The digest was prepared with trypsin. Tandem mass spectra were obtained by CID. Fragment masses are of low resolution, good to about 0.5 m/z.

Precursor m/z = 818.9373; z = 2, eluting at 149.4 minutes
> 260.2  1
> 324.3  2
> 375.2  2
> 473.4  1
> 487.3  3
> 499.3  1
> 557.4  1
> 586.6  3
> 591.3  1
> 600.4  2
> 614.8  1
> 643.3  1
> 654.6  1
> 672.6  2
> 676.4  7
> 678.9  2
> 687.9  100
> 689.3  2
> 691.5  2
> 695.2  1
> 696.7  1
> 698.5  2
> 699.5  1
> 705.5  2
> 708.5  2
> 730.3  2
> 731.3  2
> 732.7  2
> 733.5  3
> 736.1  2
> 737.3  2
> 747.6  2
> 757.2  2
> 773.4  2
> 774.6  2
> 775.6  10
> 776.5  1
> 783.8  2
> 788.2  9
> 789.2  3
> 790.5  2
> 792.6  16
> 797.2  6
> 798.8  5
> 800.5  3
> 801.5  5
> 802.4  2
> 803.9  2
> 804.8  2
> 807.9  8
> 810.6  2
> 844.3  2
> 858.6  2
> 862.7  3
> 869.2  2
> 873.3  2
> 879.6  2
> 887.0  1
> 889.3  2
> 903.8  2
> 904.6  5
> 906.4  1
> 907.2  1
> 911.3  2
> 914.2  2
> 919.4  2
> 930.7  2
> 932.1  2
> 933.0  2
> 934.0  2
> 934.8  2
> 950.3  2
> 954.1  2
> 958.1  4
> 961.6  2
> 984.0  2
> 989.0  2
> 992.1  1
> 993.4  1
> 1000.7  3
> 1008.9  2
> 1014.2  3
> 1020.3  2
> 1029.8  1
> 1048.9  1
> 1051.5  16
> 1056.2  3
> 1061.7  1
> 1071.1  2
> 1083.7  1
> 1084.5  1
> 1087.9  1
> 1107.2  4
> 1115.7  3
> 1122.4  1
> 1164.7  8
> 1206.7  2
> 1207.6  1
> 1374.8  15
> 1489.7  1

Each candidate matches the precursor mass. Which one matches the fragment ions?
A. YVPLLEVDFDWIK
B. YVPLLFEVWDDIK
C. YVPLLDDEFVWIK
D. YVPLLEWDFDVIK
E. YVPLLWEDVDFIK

Candidate B.

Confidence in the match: 0.99
Ion assignments:
| m/z | ion |
|---|---|
| 676.4 | y5 |
| 775.6 | y6 |
| 904.6 | y7 |
| 1051.5 | y8 |
| 1164.7 | y9 |
| 1374.8 | y11 |
| 687.9 | y11 2+ |
| 586.6 | b5 |
| 733.5 | b6 |
| 862.7 | b7 |
| 961.6 | b8 |
| 776.5 | y6 isotope |